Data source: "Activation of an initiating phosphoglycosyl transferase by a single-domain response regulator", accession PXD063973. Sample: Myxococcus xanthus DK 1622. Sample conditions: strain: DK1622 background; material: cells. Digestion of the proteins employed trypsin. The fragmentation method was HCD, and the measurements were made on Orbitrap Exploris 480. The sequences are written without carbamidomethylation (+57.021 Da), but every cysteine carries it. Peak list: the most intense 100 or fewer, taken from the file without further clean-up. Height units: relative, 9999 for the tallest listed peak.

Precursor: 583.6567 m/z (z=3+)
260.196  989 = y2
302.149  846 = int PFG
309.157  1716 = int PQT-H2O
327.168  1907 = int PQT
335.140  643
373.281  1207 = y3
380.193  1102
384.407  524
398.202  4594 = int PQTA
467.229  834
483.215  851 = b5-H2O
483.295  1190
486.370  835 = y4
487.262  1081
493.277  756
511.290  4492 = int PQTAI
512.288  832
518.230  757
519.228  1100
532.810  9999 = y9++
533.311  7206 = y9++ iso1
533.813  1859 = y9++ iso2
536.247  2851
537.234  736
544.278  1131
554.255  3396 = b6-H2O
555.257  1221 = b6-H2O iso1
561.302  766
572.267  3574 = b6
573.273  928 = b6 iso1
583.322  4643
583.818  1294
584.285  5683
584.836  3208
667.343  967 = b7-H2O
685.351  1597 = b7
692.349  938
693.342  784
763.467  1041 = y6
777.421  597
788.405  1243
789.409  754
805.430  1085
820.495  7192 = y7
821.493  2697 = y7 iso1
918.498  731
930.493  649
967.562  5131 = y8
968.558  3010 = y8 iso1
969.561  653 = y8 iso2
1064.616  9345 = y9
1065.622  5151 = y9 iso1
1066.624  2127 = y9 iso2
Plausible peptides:
- SSPQTAIPFGNYLLIK: 99%
Mods: none
Molecular formula: C82H129N19O23
Monoisotopic mass: 1747.9509 Da
Mass error: -1.5 ppm
Share of listed intensity explained: 70%
Cleavages seen: 8 of 15
From protein: non-specific serine/threonine protein kinase (MXAN_2596, Q1D958)
Residues: 23-38
Taxon: Myxococcus xanthus
Order not fixed by the main ion series: S1-A6, N11-Y12, I15-K16